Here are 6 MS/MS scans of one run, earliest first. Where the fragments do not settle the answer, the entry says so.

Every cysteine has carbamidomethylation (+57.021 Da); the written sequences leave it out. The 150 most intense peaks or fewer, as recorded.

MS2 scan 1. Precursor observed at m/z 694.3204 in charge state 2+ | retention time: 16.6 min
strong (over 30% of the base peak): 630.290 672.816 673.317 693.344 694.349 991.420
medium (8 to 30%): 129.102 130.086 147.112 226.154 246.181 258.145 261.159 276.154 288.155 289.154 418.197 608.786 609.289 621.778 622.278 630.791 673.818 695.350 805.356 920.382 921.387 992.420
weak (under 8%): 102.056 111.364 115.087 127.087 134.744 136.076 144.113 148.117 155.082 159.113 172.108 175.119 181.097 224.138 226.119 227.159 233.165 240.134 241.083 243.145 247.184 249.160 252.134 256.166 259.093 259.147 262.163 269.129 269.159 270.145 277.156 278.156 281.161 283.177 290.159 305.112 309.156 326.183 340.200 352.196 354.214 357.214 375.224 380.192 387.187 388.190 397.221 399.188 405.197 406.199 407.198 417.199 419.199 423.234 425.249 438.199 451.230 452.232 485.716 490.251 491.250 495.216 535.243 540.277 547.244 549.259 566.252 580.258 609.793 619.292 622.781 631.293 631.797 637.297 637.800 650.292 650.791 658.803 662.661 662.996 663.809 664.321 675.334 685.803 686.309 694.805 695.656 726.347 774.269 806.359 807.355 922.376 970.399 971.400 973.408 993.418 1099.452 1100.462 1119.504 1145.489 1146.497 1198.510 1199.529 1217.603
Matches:
  [Carbamyl]-AGPKADGEEDEVK (99%)
Bond coverage: 11 of 12; Measured neutral mass: 1386.626 Da
Ion assignments:
m/z 147.112: y1+
m/z 246.181: y2+
m/z 375.224: y3+
m/z 490.251: y4+
m/z 619.292: y5+
m/z 805.356: y7+
m/z 920.382: y8+
m/z 991.420: y9+
m/z 1119.504: y10+
m/z 608.786: y11++
m/z 637.297: y12++
m/z 397.221: b4+
m/z 129.102: y1-H2O+
m/z 130.086: y1-NH3+
m/z 357.214: y3-H2O+
m/z 973.408: y9-H2O+
m/z 1199.529: y11-NH3+
m/z 380.192: b4-NH3+
m/z 451.230: b5-NH3+
m/z 566.252: b6-NH3+
m/z 685.803: p-NH3++
m/z 283.177: internal GPK
m/z 354.214: internal GPKA
m/z 102.056: immonium E
m/z 148.117: y1+ M+1
m/z 247.184: y2+ M+1
m/z 452.232: b5-NH3+ M+1
m/z 491.250: y4+ M+1
m/z 609.289: y11++ M+1
m/z 609.793: y11++ M+2
m/z 637.800: y12++ M+1
m/z 686.309: p-NH3++ M+1
m/z 806.359: y7+ M+1
m/z 807.355: y7+ M+2
m/z 921.387: y8+ M+1
m/z 992.420: y9+ M+1
m/z 993.418: y9+ M+2

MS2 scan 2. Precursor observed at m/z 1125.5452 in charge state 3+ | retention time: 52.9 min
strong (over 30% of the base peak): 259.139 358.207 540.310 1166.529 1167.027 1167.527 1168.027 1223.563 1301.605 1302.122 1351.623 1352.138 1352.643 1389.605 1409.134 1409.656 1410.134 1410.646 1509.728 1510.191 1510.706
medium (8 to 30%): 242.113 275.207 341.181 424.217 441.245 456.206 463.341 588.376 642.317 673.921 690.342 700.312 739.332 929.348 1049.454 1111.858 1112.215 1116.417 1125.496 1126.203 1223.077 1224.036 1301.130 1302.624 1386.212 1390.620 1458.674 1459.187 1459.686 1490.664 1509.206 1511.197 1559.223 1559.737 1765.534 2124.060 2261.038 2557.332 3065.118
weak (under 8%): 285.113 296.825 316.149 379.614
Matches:
  [Carbamyl]-SKVTVDTGVIPASEEKAETPTAAEDDNEGDKK (80%)
  SK[Carbamyl]VTVDTGVIPASEEKAETPTAAEDDNEGDKK (5%)
These differ only in where the modification sits.
Measured neutral mass: 3373.614 Da
Ion assignments under the best match:
m/z 275.207: y2+
m/z 690.342: y6+
m/z 1049.454: y9+
m/z 1389.605: y13+
m/z 1490.664: y14+
m/z 1166.529: y22++
m/z 1223.077: y23++
m/z 1301.130: y25++
m/z 1351.623: y26++
m/z 1409.134: y27++
m/z 1458.674: y28++
m/z 1509.206: y29++
m/z 259.139: b2+
m/z 358.207: b3+
m/z 242.113: b2-NH3+
m/z 341.181: b3-NH3+
m/z 441.245: b4-H2O+
m/z 540.310: b5-H2O+
m/z 316.149: internal TVD
m/z 1167.027: y22++ M+1
m/z 1167.527: y22++ M+2
m/z 1168.027: y22++ M+3
m/z 1390.620: y13+ M+1
m/z 1459.187: y28++ M+1
m/z 1459.686: y28++ M+2

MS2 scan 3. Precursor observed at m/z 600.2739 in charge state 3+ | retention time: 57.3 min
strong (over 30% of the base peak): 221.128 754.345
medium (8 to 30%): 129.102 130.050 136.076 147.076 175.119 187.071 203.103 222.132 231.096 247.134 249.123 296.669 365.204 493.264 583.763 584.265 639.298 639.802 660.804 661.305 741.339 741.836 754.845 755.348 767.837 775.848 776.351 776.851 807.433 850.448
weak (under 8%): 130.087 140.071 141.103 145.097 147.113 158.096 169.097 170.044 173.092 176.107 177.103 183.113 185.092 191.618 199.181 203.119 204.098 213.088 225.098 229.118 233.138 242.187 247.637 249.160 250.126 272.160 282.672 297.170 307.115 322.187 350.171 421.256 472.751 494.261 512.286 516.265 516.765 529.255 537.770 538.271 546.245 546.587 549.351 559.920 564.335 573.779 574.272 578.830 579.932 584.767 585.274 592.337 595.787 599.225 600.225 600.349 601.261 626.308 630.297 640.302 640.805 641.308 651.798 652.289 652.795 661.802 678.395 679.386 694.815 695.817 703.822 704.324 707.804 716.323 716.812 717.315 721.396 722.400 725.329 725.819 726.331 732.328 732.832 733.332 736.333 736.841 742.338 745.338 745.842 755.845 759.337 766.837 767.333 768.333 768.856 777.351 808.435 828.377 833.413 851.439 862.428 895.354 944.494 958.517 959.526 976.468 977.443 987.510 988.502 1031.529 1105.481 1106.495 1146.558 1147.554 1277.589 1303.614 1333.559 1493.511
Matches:
  [Carbamyl]-TFTEMDSHEEKVFR (99%)
Bond coverage: 12 of 13; Measured neutral mass: 1797.800 Da
Ion assignments:
m/z 175.119: y1+
m/z 322.187: y2+
m/z 421.256: y3+
m/z 549.351: y4+
m/z 678.395: y5+
m/z 807.433: y6+
m/z 944.494: y7+
m/z 472.751: y7++
m/z 1031.529: y8+
m/z 516.265: y8++
m/z 1146.558: y9+
m/z 573.779: y9++
m/z 1277.589: y10+
m/z 639.298: y10++
m/z 703.822: y11++
m/z 754.345: y12++
m/z 630.297: y10-H2O++
m/z 694.815: y11-H2O++
m/z 745.338: y12-H2O++
m/z 516.765: y8++ M+1
m/z 639.802: y10++ M+1
m/z 640.302: y10++ M+2
m/z 640.805: y10++ M+3
m/z 704.324: y11++ M+1
m/z 754.845: y12++ M+1
m/z 755.348: y12++ M+2
m/z 755.845: y12++ M+3
m/z 808.435: y6+ M+1
m/z 1147.554: y9+ M+1
Further peaks fit a co-eluting peptide: RAHQVVEDGYEFFAK (3+), giving y1+ 147.113, b3+ 365.204, b4+ 493.264, y4+ 512.286, y9+ 1105.481, y11+ 1303.614

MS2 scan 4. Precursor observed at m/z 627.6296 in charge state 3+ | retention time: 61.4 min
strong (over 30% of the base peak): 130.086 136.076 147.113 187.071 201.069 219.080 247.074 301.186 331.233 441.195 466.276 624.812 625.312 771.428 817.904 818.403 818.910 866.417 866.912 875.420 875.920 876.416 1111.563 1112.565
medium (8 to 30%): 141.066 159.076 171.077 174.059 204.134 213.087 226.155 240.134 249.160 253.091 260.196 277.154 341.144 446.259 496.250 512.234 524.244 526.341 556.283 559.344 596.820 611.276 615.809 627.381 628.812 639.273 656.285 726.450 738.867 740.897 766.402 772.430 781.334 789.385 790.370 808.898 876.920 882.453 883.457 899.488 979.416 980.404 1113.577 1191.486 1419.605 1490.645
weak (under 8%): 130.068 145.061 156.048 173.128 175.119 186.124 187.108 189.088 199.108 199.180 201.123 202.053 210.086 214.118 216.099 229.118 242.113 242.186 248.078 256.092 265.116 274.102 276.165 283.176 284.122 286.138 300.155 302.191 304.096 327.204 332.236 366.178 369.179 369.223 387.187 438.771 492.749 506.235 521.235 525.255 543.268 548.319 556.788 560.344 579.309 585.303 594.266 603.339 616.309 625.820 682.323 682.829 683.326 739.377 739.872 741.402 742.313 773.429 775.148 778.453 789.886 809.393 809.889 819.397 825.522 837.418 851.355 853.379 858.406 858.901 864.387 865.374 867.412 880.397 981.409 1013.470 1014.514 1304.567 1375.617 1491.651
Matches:
  MN[Deamidated]GTLDHPDQPDLDAIK (99%)
Bond coverage: 15 of 16; Measured neutral mass: 1879.867 Da
Ion assignments:
m/z 147.113: y1+
m/z 260.196: y2+
m/z 331.233: y3+
m/z 446.259: y4+
m/z 559.344: y5+
m/z 771.428: y7+
m/z 899.488: y8+
m/z 1014.514: y9+
m/z 1111.563: y10+
m/z 556.283: y10++
m/z 624.812: y11++
m/z 682.323: y12++
m/z 738.867: y13++
m/z 789.385: y14++
m/z 817.904: y15++
m/z 875.420: y16++
m/z 247.074: b2+
m/z 304.096: b3+
m/z 130.086: y1-NH3+
m/z 242.186: y2-H2O+
m/z 882.453: y8-NH3+
m/z 615.809: y11-H2O++
m/z 808.898: y15-H2O++
m/z 866.417: y16-H2O++
m/z 219.080: a2+
m/z 141.066: internal GT-H2O
m/z 159.076: internal GT
m/z 187.071: internal DA
m/z 201.123: internal LD-CO
m/z 213.087: internal PD
m/z 229.118: internal LD
m/z 253.091: internal DH
m/z 256.092: internal N[Deamidated]GT-H2O
m/z 274.102: internal N[Deamidated]GT
m/z 300.155: internal LDA
m/z 341.144: internal PDQ
m/z 366.178: internal LDH
m/z 387.187: internal N[Deamidated]GTL
m/z 441.195: internal PDLD
m/z 512.234: internal PDLDA
m/z 248.078: b2+ M+1
m/z 332.236: y3+ M+1
m/z 556.788: y10++ M+1
m/z 560.344: y5+ M+1
m/z 616.309: y11-H2O++ M+1
m/z 625.312: y11++ M+1
m/z 625.820: y11++ M+2
m/z 682.829: y12++ M+1
m/z 683.326: y12++ M+2
m/z 772.430: y7+ M+1
m/z 773.429: y7+ M+2
m/z 789.886: y14++ M+1
m/z 809.393: y15-H2O++ M+1
m/z 809.889: y15-H2O++ M+2
m/z 818.403: y15++ M+1
m/z 818.910: y15++ M+2
m/z 866.912: y16-H2O++ M+1
m/z 867.412: y16-H2O++ M+2
m/z 875.920: y16++ M+1
m/z 876.416: y16++ M+2
m/z 876.920: y16++ M+3
m/z 883.457: y8-NH3+ M+1
m/z 1112.565: y10+ M+1
m/z 1113.577: y10+ M+2

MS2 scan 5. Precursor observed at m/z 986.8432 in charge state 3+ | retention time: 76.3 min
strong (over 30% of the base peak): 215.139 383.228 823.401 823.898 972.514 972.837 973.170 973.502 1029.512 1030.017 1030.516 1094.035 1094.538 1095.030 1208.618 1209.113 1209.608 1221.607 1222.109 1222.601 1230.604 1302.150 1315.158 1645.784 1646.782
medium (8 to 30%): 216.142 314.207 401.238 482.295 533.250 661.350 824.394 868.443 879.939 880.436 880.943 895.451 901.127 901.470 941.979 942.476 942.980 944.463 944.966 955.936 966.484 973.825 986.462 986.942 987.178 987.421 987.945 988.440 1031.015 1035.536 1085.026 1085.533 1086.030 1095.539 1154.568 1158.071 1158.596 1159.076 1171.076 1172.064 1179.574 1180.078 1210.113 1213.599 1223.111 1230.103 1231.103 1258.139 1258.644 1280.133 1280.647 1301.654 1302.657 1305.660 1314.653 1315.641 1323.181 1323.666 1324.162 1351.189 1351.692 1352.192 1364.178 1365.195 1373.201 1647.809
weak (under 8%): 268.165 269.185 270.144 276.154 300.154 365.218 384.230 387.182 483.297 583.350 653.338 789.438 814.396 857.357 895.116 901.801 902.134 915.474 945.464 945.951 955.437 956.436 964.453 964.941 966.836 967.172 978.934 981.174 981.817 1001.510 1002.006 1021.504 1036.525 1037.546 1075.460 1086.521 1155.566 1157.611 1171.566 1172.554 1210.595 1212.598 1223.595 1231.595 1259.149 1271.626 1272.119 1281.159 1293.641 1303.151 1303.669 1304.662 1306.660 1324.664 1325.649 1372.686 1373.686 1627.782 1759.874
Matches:
  TLVSVTK[Carbamyl]EGLELPEDEEEKKKQEEK (99%)
Bond coverage: 16 of 24; Measured neutral mass: 2957.508 Da
Ion assignments:
m/z 276.154: y2+
m/z 533.250: y4+
m/z 661.350: y5+
m/z 789.438: y6+
m/z 1304.662: y10+
m/z 1645.784: y13+
m/z 823.401: y13++
m/z 879.939: y14++
m/z 944.463: y15++
m/z 1029.512: y17++
m/z 1094.035: y18++
m/z 1179.574: y19++
m/z 1230.103: y20++
m/z 1372.686: y23++
m/z 215.139: b2+
m/z 314.207: b3+
m/z 401.238: b4+
m/z 1021.504: b18++
m/z 387.182: y3-H2O+
m/z 1157.611: y9-H2O+
m/z 1158.596: y9-NH3+
m/z 1627.782: y13-H2O+
m/z 814.396: y13-H2O++
m/z 1085.026: y18-H2O++
m/z 1171.076: y19-NH3++
m/z 1221.607: y20-NH3++
m/z 1314.653: y22-NH3++
m/z 1364.178: y23-NH3++
m/z 383.228: b4-H2O+
m/z 482.295: b5-H2O+
m/z 583.350: b6-H2O+
m/z 981.174: p-NH3+++
m/z 300.154: internal EGL
m/z 216.142: b2+ M+1
m/z 384.230: b4-H2O+ M+1
m/z 483.297: b5-H2O+ M+1
m/z 823.898: y13++ M+1
m/z 824.394: y13++ M+2
m/z 880.436: y14++ M+1
m/z 880.943: y14++ M+2
m/z 944.966: y15++ M+1
m/z 945.464: y15++ M+2
m/z 1030.017: y17++ M+1
m/z 1030.516: y17++ M+2
m/z 1031.015: y17++ M+3
m/z 1085.533: y18-H2O++ M+1
m/z 1086.030: y18-H2O++ M+2
m/z 1094.538: y18++ M+1
m/z 1095.030: y18++ M+2
m/z 1095.539: y18++ M+3
m/z 1180.078: y19++ M+1
m/z 1222.109: y20-NH3++ M+1
m/z 1222.601: y20-NH3++ M+2
m/z 1223.111: y20-NH3++ M+3
m/z 1230.604: y20++ M+1
m/z 1231.103: y20++ M+2
m/z 1231.595: y20++ M+3
m/z 1315.158: y22-NH3++ M+1
m/z 1646.782: y13+ M+1

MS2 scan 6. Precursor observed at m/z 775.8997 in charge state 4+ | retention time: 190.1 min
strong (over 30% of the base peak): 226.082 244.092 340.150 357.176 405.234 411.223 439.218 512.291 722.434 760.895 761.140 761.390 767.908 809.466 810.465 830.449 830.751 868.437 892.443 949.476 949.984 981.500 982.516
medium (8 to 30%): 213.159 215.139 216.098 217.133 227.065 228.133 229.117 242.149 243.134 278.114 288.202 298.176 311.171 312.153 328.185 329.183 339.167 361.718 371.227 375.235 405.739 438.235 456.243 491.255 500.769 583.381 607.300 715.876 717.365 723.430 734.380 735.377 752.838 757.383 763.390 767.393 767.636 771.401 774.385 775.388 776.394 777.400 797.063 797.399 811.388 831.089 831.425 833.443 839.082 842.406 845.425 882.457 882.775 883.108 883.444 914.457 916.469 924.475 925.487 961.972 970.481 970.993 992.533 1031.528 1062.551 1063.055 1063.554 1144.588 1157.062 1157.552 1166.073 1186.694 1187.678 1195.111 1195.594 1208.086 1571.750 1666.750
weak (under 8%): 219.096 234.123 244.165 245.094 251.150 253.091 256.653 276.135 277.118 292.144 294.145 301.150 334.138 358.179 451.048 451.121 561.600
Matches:
  QDIVLTTYNILTHDYGTK[Carbamyl]GDSPLHSIR (90%)
Bond coverage: 11 of 26; Measured neutral mass: 3099.570 Da
Ion assignments:
m/z 288.202: y2+
m/z 375.235: y3+
m/z 512.291: y4+
m/z 256.653: y4++
m/z 722.434: y6+
m/z 361.718: y6++
m/z 809.466: y7+
m/z 405.234: y7++
m/z 924.475: y8+
m/z 981.500: y9+
m/z 491.255: y9++
m/z 970.481: y17++
m/z 882.457: y23+++
m/z 244.092: b2+
m/z 357.176: b3+
m/z 456.243: b4+
m/z 1571.750: y14-NH3+
m/z 961.972: y17-NH3++
m/z 1157.062: y20-NH3++
m/z 226.082: b2-H2O+
m/z 227.065: b2-NH3+
m/z 339.167: b3-H2O+
m/z 340.150: b3-NH3+
m/z 438.235: b4-H2O+
m/z 439.218: b4-NH3+
m/z 916.469: b8-H2O+
m/z 1144.588: b10-NH3+
m/z 216.098: a2+
m/z 329.183: a3+
m/z 771.401: p-H2O++++
m/z 213.159: internal IV
m/z 215.139: internal LT
m/z 228.133: internal NI
m/z 229.117: internal DI
m/z 251.150: internal LH
m/z 253.091: internal HD
m/z 278.114: internal YN
m/z 298.176: internal SPL
m/z 328.185: internal DIV
m/z 245.094: b2+ M+1
m/z 358.179: b3+ M+1
m/z 405.739: y7++ M+1
m/z 810.465: y7+ M+1

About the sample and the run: Organism: Homo sapiens. Sample conditions: strain: LoVo. Protease: trypsin. Note that fragmentation was by HCD.